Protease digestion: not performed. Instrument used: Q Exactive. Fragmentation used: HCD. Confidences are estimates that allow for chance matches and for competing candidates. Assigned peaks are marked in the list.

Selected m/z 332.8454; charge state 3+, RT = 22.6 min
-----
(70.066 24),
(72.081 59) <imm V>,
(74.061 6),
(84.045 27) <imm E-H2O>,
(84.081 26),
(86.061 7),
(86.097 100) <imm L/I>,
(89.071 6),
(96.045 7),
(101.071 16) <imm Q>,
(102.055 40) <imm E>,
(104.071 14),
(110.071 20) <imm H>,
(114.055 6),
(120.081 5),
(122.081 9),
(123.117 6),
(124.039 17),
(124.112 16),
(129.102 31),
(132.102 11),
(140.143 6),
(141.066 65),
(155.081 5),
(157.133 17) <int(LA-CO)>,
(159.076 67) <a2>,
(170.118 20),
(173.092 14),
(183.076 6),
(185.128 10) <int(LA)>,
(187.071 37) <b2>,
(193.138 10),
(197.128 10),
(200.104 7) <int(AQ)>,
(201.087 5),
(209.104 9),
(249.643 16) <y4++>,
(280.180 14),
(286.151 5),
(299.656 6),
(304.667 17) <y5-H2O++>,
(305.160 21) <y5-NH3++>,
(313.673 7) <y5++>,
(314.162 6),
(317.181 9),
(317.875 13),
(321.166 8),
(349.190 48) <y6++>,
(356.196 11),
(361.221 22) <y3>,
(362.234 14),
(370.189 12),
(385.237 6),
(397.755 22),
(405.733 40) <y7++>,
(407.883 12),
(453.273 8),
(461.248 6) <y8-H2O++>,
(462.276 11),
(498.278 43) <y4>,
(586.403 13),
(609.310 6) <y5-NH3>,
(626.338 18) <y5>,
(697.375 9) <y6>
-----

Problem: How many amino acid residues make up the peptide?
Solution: 9 amino acid residues.

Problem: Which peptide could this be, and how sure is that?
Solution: GELAQHSRV
Match confidence: 99%
Alternatives: nothing close

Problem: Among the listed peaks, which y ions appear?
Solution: y3, y4, y5, y6 and y7.

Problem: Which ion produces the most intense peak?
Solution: The ion observed at m/z 86.097 is imm L/I. It represents the immonium ion of leucine or isoleucine.

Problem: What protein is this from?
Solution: Zinc finger protein 581 (ZNF581, Q9P0T4), residues 158 to 166.

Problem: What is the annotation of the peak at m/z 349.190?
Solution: Ion y6++ is the peak at m/z 349.190: the last 6 residues (AQHSRV), charge 2+.